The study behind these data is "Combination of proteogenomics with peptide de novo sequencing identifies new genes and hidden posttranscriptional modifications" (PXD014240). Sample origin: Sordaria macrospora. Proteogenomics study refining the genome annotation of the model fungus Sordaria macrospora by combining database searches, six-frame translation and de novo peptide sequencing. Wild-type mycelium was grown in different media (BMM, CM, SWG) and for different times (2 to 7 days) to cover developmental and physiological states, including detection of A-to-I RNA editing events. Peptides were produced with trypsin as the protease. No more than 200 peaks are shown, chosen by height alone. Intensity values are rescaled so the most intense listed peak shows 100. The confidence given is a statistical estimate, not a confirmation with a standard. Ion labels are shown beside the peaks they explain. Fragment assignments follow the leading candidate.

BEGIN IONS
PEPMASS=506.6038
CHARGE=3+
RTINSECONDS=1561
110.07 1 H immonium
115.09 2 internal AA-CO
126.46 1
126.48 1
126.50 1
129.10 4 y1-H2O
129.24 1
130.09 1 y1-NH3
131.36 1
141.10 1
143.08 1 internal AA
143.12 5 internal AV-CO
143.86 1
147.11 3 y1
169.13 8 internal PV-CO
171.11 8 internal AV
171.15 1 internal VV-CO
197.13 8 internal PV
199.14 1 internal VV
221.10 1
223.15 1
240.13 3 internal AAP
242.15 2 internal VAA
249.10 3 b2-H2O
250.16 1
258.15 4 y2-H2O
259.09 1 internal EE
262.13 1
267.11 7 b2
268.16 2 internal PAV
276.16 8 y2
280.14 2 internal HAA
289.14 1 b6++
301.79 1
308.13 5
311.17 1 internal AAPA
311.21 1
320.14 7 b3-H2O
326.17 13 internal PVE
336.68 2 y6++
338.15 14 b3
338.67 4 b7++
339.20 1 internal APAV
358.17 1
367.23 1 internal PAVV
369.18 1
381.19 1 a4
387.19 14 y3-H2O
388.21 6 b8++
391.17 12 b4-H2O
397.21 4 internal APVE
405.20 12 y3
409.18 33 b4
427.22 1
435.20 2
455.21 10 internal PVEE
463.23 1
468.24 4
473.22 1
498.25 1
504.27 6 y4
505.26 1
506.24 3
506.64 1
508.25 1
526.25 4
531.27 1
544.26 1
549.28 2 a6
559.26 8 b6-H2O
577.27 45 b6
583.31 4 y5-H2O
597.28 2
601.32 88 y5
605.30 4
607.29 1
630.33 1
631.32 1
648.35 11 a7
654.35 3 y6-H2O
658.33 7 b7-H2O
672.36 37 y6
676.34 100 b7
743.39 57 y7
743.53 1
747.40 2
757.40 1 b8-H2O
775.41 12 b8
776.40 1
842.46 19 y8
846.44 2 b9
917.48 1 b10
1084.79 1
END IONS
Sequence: EHAAPAVVAAPVEEK (confidence 0.99)
Molecular formula: C67H108N18O22 | Error: +0.7 ppm | Organism: Sordaria macrospora | Precursor neutral mass: 1516.790 Da | Order taken from the database: E1-H2, P5-A6